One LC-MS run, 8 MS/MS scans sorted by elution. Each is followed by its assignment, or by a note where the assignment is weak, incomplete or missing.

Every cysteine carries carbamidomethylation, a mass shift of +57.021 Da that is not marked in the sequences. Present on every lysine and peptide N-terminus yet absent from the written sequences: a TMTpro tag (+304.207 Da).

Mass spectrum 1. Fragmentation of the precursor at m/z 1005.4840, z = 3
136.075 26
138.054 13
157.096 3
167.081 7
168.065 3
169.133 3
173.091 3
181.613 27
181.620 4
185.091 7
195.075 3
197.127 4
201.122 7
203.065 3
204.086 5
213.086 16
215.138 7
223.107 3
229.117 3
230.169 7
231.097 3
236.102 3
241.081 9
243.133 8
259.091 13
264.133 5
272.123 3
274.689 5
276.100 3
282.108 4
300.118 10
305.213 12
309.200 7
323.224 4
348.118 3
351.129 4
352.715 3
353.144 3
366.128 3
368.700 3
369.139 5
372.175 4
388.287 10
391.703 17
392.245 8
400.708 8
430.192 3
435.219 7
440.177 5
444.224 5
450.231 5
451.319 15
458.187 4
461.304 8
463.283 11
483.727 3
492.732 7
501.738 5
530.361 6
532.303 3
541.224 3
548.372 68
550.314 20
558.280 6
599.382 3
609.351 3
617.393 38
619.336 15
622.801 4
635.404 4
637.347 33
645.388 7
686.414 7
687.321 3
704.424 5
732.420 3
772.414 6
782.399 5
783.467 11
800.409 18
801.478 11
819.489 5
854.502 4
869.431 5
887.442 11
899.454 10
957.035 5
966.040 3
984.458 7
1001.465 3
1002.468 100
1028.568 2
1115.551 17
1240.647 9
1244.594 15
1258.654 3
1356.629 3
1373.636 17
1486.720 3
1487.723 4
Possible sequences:
* SASSYSDIEEIATPDSSAPSS[+79.9663]PK	95%
Elemental formula: C113[13C]14H203N26[15N]4O51P | Observed mass: 3013.430 Da
What each peak is:
136.075 Imm-Y
157.096 int. PS-CO
167.081 int. PS-H2O
173.091 int. AT
185.091 int. PS
201.122 int. DI-CO
203.065 int. SD
213.086 int. PD
215.138 int. IE-CO
229.117 int. DI
231.097 int. EE-CO
241.081 int. EE-H2O
243.133 int. IE
259.091 int. EE
274.689 y(2)++
282.108 int. PDS-H2O
300.118 int. PDS
305.213 whole tag
309.200 y(3)-H3PO4++
348.118 int. YSD-H2O
352.715 y(4)-H3PO4++
366.128 int. YSD
372.175 int. IEE
392.245 b(1)
450.231 y(5)++
451.319 y(1)
458.187 int. PDSSA
463.283 b(2)
530.361 y(2)-H2O
532.303 b(3)-H2O
548.372 y(2)
550.314 b(3)
609.351 a(4)
617.393 y(3)-H3PO4
619.336 b(4)-H2O
637.347 b(4)
704.424 y(4)-H3PO4
772.414 y(13)-H3PO4++
782.399 b(5)-H2O
800.409 b(5)
801.478 y(5)-H3PO4
869.431 b(6)-H2O
887.442 b(6)
899.454 y(5)
984.458 b(7)-H2O
1002.468 b(7)
1115.551 b(8)
1244.594 b(9)
1258.654 y(10)-H3PO4
1356.629 y(10)
1373.636 b(10)
1486.720 b(11)
1487.723 b(11) iso1

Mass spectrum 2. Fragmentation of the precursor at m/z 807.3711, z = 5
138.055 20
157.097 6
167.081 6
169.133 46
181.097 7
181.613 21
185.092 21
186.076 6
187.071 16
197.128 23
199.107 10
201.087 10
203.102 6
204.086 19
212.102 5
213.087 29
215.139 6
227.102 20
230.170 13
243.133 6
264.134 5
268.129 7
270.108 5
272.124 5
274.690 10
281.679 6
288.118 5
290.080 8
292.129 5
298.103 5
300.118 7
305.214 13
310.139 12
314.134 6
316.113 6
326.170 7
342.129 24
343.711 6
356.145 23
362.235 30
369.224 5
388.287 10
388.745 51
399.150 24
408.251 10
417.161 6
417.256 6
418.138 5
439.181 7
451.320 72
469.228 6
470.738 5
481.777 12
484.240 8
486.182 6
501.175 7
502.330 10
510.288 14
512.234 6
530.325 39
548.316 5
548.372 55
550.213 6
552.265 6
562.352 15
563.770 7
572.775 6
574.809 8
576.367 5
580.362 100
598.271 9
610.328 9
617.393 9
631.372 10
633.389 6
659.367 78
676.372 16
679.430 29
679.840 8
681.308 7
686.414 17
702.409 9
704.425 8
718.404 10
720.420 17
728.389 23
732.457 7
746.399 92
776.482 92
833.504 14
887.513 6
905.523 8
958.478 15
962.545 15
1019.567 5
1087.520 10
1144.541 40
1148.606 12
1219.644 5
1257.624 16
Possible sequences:
* GPAESPDEGITTTEGEGECEQT[+79.9663]PEELEPVEK	60%
* GPAESPDEGITTT[+79.9663]EGEGECEQTPEELEPVEK	15%
* GPAESPDEGITT[+79.9663]TEGEGECEQTPEELEPVEK	10%
Observed mass: 4031.819 Da
What each peak is for the first candidate:
157.097 int. SP-CO
167.081 int. SP-H2O
169.133 int. PV-CO
185.092 int. SP
187.071 int. EG
197.128 int. PV
199.107 int. PE-CO
201.087 int. AE
203.102 int. TT
213.087 int. PD
215.139 int. IT
227.102 int. PE
243.133 int. EL
270.108 int. AES-H2O
281.679 y(2)-H2O++
288.118 int. AES
290.080 int. EC
298.103 int. EGE-H2O
300.118 int. SPD
305.214 whole tag
314.134 int. ESP
316.113 int. EGE
326.170 int. EPV
342.129 int. PDE
356.145 int. PEE
362.235 b(1)
388.745 y(4)++
399.150 int. PDEG
417.161 int. TEGE
418.138 int. CEQ
451.320 y(1)
469.228 int. PEEL
502.330 a(3)
512.234 int. PDEGI
530.325 b(3)
562.352 y(2)-H2O
580.362 y(2)
598.271 int. PEELE
631.372 a(4)
659.367 b(4)
679.430 y(3)
718.404 a(5)
728.389 b(5)-H2O
746.399 b(5)
776.482 y(4)
887.513 y(5)-H2O
905.523 y(5)
958.478 b(7)
1087.520 b(8)
1144.541 b(9)
1257.624 b(10)

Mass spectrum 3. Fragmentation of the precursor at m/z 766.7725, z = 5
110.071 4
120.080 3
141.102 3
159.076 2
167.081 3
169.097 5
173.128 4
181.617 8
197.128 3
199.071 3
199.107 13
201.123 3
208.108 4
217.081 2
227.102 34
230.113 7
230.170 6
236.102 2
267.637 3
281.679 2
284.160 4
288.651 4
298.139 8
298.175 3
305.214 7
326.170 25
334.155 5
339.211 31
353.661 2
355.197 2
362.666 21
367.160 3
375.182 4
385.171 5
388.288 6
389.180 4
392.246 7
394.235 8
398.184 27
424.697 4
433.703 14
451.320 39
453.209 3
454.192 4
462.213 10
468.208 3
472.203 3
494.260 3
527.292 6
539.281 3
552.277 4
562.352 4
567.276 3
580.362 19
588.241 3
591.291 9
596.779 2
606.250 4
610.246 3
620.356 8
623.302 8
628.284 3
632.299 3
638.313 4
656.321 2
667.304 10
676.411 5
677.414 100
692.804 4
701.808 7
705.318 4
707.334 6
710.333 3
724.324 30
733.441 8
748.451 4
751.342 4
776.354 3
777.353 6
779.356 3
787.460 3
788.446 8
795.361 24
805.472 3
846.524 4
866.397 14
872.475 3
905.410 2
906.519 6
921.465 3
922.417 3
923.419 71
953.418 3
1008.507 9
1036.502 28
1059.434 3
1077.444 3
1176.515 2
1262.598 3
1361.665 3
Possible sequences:
* SCDGAAGLPEVPAESSSS[+79.9663]PPGSEVASLTQPEK	55%
* SCDGAAGLPEVPAES[+79.9663]SSSPPGSEVASLTQPEK	15%
* SCDGAAGLPEVPAESS[+79.9663]SSPPGSEVASLTQPEK	10%
* SCDGAAGLPEVPAESSS[+79.9663]SPPGSEVASLTQPEK	10%
Observed mass: 3828.826 Da
What each peak is for the first candidate:
141.102 int. PA-CO
159.076 int. AS
169.097 int. PA
173.128 int. SL-CO
197.128 int. VP
199.071 int. ES-H2O
199.107 int. PE-CO
201.123 int. SL
217.081 int. ES
227.102 int. PE
230.113 int. TQ
281.679 y(2)-H2O++
298.139 int. PAE
305.214 whole tag
326.170 int. PEV
339.211 y(3)++
385.171 int. PAES
392.246 b(1)
394.235 y(4)-H2O++
451.320 y(1)
468.208 int. PPGSE
472.203 int. PAESS
494.260 int. PEVPA
552.277 b(2)
562.352 y(2)-H2O
567.276 int. PPGSEV
580.362 y(2)
623.302 int. PEVPAE
667.304 b(3)
677.414 y(3)
724.324 b(4)
777.353 b(5)-H2O
787.460 y(4)-H2O
788.446 y(4)-NH3
795.361 b(5)
805.472 y(4)
866.397 b(6)
872.475 y(14)++
905.410 b(7)-H2O
906.519 y(5)
923.419 b(7)
1008.507 a(8)
1036.502 b(8)
1262.598 b(10)
1361.665 b(11)

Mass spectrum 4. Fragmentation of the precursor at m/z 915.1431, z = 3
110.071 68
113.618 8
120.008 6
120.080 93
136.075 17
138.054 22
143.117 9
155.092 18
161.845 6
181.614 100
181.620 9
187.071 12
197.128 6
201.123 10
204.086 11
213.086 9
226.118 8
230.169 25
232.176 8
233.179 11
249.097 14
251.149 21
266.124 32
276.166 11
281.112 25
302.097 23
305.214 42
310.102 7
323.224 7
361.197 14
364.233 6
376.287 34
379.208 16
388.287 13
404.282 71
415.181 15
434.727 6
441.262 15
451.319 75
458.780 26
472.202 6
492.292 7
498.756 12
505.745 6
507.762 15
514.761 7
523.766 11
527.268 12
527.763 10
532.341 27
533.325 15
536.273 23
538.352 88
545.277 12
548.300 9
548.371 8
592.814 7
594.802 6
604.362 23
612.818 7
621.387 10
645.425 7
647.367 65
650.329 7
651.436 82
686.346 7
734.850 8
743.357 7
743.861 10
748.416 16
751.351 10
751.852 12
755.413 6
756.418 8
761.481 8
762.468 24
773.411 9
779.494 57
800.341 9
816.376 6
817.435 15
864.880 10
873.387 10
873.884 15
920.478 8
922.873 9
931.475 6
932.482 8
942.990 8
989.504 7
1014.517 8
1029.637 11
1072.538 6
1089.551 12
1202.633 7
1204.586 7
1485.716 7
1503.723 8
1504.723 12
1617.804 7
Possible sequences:
* VQDTS[+79.9663]NTGLGEDIIHQLSK	75%
* VQDTSNT[+79.9663]GLGEDIIHQLSK	20%
Observed mass: 2742.407 Da
What each peak is for the first candidate:
110.071 Imm-H
302.097 int. GED
305.214 whole tag
364.233 int. IIH
376.287 a(1)
379.208 int. IHQ
404.282 b(1)
415.181 int. LGED
451.319 y(1)
458.780 y(5)++
492.292 int. IIHQ
532.341 b(2)
538.352 y(2)
647.367 b(3)
651.436 y(3)
748.416 b(4)
761.481 y(4)-H2O
762.468 y(4)-NH3
779.494 y(4)
817.435 b(5)-H3PO4
931.475 b(6)-H3PO4
989.504 y(15)-H2O++
1029.637 y(6)
1089.551 b(8)-H3PO4
1202.633 b(9)-H3PO4
1503.723 b(12)-H3PO4
1504.723 b(12)-H3PO4 iso1

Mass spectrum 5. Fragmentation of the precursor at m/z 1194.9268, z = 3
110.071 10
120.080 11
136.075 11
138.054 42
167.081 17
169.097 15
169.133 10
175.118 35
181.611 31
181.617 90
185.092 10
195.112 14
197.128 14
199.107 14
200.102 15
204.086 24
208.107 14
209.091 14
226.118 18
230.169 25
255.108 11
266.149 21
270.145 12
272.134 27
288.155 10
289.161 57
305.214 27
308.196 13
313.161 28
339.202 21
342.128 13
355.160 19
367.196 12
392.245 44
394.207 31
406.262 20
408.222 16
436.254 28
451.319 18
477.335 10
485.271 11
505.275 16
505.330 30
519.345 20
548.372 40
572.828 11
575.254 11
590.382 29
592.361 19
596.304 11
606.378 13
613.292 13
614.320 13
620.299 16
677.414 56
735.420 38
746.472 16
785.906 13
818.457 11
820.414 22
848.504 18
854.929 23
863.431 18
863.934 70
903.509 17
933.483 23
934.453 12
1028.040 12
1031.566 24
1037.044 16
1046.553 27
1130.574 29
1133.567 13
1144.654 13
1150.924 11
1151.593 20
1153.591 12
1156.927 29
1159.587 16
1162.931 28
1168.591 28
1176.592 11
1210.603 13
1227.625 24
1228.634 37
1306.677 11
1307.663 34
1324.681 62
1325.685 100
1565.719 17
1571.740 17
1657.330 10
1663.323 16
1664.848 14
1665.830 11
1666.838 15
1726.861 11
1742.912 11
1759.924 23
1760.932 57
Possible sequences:
* SLTEIS[+79.9663]TDFDRSSPPLQPPPVNSLTTENR	60%
* SLTEIST[+79.9663]DFDRSSPPLQPPPVNSLTTENR	20%
* SLTEISTDFDRSS[+79.9663]PPLQPPPVNSLTTENR	15%
Observed mass: 3581.759 Da
What each peak is for the first candidate:
120.080 Imm-F
175.118 y(1)
272.134 y(2)-NH3
289.161 y(2)
305.214 whole tag
308.196 int. PPL
339.202 int. PLQ
367.196 y(6)++
392.245 b(1)
408.222 int. PPVN
436.254 int. PPLQ
477.335 a(2)
505.275 int. PPPVN
505.330 b(2)
606.378 b(3)
614.320 y(11)++
620.299 y(5)
735.420 b(4)
820.414 y(7)
848.504 b(5)
863.431 b(13)-H3PO4++
934.453 y(8)
1037.044 y(19)-NH3++
1130.574 y(10)
1176.592 y(21)++
1210.603 y(11)-NH3
1227.625 y(11)
1306.677 y(12)-H2O
1307.663 y(12)-NH3
1324.681 y(12)
1325.685 y(12) iso1
1742.912 y(16)-NH3
1759.924 y(16)

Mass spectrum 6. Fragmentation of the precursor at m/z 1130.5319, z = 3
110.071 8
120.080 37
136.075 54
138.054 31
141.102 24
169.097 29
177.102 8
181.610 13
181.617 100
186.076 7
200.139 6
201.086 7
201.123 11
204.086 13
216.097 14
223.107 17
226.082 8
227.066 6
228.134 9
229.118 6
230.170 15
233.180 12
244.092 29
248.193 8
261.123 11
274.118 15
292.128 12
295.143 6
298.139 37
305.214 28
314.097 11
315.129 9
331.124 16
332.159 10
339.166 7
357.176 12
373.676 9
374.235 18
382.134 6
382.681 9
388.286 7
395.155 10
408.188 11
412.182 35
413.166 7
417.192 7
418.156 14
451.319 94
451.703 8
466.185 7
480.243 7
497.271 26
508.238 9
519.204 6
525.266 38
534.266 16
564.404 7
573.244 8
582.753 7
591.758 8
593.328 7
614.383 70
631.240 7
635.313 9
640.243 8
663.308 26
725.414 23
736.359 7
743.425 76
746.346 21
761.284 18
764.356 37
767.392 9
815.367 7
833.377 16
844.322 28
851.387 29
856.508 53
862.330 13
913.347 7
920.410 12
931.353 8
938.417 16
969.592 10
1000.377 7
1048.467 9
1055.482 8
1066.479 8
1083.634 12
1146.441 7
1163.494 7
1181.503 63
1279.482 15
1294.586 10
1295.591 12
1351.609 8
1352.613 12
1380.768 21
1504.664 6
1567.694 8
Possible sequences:
* S[+79.9663]CETSSQDLGFSYYPAENLIEYK	99%
Elemental formula: C135[13C]14H224N29[15N]4O52PS | Observed mass: 3388.574 Da
What each peak is:
120.080 Imm-F
136.075 Imm-Y
141.102 int. PA-CO
169.097 int. PA
200.139 int. NL-CO
201.086 int. AE
201.123 int. DL-CO
216.097 int. SQ
228.134 int. NL
229.118 int. DL
244.092 int. QD
261.123 int. YP
274.118 int. GFS-H2O
292.128 int. GFS
298.139 int. PAE
305.214 whole tag
315.129 int. AEN
331.124 int. SQD
332.159 int. YPA
357.176 int. QDL
412.182 int. PAEN
418.156 int. SSQD
451.319 y(1)
525.266 int. PAENL
534.266 b(2)-H3PO4
614.383 y(2)
663.308 b(3)-H3PO4
725.414 y(3)-H2O
743.425 y(3)
761.284 b(3)
764.356 b(4)-H3PO4
844.322 b(4)-H2O
851.387 b(5)-H3PO4
856.508 y(4)
862.330 b(4)
931.353 b(5)-H2O
938.417 b(6)-H3PO4
969.592 y(5)
1066.479 b(7)-H3PO4
1083.634 y(6)
1146.441 b(7)-H2O
1181.503 b(8)-H3PO4
1279.482 b(8)
1294.586 b(9)-H3PO4
1295.591 b(9)-H3PO4 iso1
1351.609 b(10)-H3PO4
1352.613 b(10)-H3PO4 iso1
1380.768 y(9)

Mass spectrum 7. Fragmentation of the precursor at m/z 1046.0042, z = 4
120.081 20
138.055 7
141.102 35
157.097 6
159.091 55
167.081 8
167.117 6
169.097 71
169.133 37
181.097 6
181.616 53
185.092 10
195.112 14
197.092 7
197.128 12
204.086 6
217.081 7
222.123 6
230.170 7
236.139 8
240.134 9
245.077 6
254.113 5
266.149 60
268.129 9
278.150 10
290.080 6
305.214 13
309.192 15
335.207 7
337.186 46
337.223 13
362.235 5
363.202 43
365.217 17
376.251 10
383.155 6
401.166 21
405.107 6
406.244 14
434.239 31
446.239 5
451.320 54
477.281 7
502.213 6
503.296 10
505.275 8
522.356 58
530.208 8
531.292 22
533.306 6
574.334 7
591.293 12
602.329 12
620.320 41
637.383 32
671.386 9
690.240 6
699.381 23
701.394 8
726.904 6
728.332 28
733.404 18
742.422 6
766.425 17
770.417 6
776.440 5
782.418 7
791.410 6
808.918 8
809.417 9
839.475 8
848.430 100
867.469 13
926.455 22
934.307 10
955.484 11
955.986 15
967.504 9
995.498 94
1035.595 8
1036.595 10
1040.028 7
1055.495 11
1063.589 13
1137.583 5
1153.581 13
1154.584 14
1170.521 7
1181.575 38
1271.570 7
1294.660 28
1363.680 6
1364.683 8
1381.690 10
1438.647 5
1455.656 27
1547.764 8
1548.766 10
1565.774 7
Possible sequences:
* AEDLDFWLSTT[+79.9663]PPPAPAPAPAPVPSTDECEDAK	75%
* AEDLDFWLST[+79.9663]TPPPAPAPAPAPVPSTDECEDAK	20%
Observed mass: 4179.988 Da
What each peak is for the first candidate:
120.081 Imm-F
141.102 int. PA-CO
157.097 int. PS-CO
159.091 Imm-W
167.081 int. PS-H2O
167.117 int. PP-CO
169.097 int. PA
169.133 int. PV-CO
185.092 int. PS
195.112 int. PP
197.128 int. PV
217.081 int. TD
240.134 int. APA
245.077 int. ED
266.149 int. PPA
290.080 int. EC
305.214 whole tag
337.186 int. PAPA
363.202 int. PPPA
365.217 int. PAPV
376.251 b(1)
401.166 int. PSTD
405.107 int. DEC
434.239 int. PPAPA
451.320 y(1)
505.275 int. PAPAPA
522.356 y(2)
530.208 int. PSTDE
531.292 int. PPPAPA
533.306 int. PAPAPV
620.320 b(3)
637.383 y(3)
690.240 int. PSTDEC
728.332 y(10)++
733.404 b(4)
766.425 y(4)
848.430 b(5)
926.455 y(5)
967.504 a(6)
995.498 b(6)
1055.495 y(6)
1153.581 a(7)
1154.584 a(7) iso1
1170.521 y(7)
1181.575 b(7)
1271.570 y(8)
1294.660 b(8)
1363.680 b(9)-H2O
1364.683 b(9)-H2O iso1
1381.690 b(9)
1455.656 y(10)
1565.774 b(11)-H3PO4

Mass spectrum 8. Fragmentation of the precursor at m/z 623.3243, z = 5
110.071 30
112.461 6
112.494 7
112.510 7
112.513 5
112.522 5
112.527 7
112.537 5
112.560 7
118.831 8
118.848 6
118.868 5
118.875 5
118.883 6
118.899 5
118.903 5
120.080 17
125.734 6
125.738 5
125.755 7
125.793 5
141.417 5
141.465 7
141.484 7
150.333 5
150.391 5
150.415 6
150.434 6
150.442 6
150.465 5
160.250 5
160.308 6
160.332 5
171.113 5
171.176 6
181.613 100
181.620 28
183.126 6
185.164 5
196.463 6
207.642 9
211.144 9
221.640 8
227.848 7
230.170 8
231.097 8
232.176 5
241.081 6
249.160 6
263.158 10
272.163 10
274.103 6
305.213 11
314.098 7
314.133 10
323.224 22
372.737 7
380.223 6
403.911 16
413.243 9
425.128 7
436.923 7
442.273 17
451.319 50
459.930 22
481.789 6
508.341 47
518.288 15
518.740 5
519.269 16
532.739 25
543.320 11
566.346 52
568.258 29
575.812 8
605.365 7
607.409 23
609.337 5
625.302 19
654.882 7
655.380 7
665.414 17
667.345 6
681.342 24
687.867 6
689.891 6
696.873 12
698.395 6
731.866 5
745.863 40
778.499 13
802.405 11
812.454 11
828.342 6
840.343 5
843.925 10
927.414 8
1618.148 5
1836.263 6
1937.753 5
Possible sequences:
* GSS[+79.9663]PDVHALLEITEESDAVLVDK	85%
* GS[+79.9663]SPDVHALLEITEESDAVLVDK	15%
Elemental formula: C120[13C]14H221N28[15N]4O49P | Observed mass: 3111.585 Da
What each peak is for the first candidate:
110.071 Imm-H
274.103 int. SDA
305.213 whole tag
451.319 y(1)
518.288 b(3)-H3PO4
519.269 b(8)-H3PO4++
532.739 b(7)++
566.346 y(2)
568.258 b(8)++
575.812 b(9)-H3PO4++
665.414 y(3)
681.342 b(10)++
696.873 b(11)-H3PO4++
745.863 b(11)++
778.499 y(4)
802.405 b(12)++
828.342 b(5)
843.925 b(13)-H2O++
927.414 b(6)

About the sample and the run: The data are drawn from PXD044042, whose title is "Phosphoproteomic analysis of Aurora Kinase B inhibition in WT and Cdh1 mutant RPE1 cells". The sample material stems from Homo sapiens. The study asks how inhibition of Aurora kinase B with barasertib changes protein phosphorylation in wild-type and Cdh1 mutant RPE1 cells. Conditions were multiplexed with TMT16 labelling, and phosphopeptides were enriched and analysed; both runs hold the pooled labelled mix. Sample details: strain: RPE1; material: cells; tmt mix: wild type and Cdh1 mutant, barasertib and untreated. The digesting enzyme was trypsin. Recorded with HCD fragmentation (instrument: Orbitrap Eclipse).